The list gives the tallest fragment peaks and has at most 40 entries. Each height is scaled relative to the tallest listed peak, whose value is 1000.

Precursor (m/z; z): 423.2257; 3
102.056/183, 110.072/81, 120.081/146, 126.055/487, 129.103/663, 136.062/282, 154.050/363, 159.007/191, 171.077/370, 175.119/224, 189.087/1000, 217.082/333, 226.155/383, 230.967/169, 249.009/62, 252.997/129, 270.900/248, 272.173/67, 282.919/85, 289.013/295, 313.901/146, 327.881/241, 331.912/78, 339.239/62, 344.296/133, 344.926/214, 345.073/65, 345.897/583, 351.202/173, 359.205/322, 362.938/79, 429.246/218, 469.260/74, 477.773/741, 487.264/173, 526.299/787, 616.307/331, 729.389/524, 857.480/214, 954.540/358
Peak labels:
* 102.056 = Imm-E
* 175.119 = y1
* 189.087 = a2
* 217.082 = b2
* 226.155 = internal-PK
* 339.239 = internal-PKL
* 351.202 = y9^3
* 359.205 = y3
* 429.246 = y7^2
* 477.773 = y8^2
* 487.264 = y4
* 526.299 = y9^2
* 616.307 = y5
* 729.389 = y6
* 857.480 = y7
* 954.540 = y8
Suggested sequence: SEPPKLEQPSR (99%)
Modified residues: none
Formula: C54H90N16O19
Monoisotopic mass: 1266.6568 Da
Explained intensity: 53%
Cleavages seen: 8 of 10
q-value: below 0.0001
Source protein: Sterile20-like kinase, isoform B (Slik, Q9W179)
Location: 253-263
Organism: Drosophila melanogaster
Order not shown by the fragments: S1-E2, P9-S10

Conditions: Sample from Drosophila melanogaster. The protein sample was treated with trypsin for digestion. Fragmentation was carried out by HCD, with Q Exactive as the instrument.